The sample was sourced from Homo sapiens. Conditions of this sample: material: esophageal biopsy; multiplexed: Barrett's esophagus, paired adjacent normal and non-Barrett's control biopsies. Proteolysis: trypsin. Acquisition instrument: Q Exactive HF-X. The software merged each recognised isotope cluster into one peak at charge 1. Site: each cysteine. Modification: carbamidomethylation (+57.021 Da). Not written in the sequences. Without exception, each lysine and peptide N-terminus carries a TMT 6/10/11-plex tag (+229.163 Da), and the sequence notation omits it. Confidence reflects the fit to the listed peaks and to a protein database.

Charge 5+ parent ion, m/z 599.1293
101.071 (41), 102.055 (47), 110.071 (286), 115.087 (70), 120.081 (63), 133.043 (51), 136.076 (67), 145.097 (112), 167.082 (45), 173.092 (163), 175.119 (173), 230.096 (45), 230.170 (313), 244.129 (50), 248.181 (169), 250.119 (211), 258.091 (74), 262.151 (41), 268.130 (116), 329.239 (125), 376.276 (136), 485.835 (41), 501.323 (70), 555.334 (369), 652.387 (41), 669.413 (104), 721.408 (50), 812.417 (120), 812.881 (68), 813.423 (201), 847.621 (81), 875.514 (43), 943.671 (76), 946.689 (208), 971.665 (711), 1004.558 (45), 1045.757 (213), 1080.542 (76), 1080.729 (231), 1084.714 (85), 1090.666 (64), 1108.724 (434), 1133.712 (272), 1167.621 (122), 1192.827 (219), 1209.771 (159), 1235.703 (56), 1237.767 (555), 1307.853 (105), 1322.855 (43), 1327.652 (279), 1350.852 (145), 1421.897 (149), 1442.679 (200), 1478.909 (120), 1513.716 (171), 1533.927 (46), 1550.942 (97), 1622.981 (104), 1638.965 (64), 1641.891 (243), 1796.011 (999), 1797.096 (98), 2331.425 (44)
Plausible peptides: {"LTGIKHELQAN(deam)CYEEVKDR": 0.99}
PTMs: deamidation on N11
Theoretical neutral mass: 2990.6104 Da
Bond coverage: 12 of 18
Species: Homo sapiens
Neutral mass: 2990.610 Da
Assignments:
imm Q: 101.071
imm E: 102.055
imm H: 110.071
imm C(cam): 133.043
imm Y: 136.076
y1: 175.119
tag ion: 230.170
b3: 501.323
y11-NH3^2: 812.881
y5: 875.514
a5: 943.671
b5: 971.665
y6: 1004.558
a6: 1080.729
b6: 1108.724
y7: 1167.621
a7: 1209.771
b7: 1237.767
a8: 1322.855
y8: 1327.652
b8: 1350.852
y9: 1442.679
b9: 1478.909
y10: 1513.716